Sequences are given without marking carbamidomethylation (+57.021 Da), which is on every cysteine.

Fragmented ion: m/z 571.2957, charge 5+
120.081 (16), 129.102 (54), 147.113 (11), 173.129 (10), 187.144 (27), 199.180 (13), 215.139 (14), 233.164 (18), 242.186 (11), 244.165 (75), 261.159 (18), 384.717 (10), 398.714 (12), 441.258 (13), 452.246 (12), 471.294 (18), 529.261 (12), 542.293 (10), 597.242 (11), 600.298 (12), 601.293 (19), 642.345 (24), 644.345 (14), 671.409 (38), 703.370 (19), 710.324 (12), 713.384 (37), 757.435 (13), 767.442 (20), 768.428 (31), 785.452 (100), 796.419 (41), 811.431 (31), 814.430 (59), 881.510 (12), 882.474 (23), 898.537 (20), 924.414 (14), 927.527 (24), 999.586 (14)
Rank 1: VAHECIIDTRPLVDSSGVTVDDVAKR
Estimated confidence: uncertain
Explained peaks: y6 (703.370) | b6 (710.324) | y8++ (452.246) | b5 (597.242)
Apparently also in the isolation window: LKDGDIATLNTVNIPK (3+), giving y1 (147.113) | b2 (242.186) | y2 (244.165) | y4 (471.294) | b5 (529.261) | b6 (642.345) | y6 (671.409) | b7 (713.384) | y7 (785.452) | b8 (814.430) | y8 (898.537) | y9 (999.586)

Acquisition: Peptides were generated by digestion with trypsin. Instrument and fragmentation method: Orbitrap Exploris 480, HCD.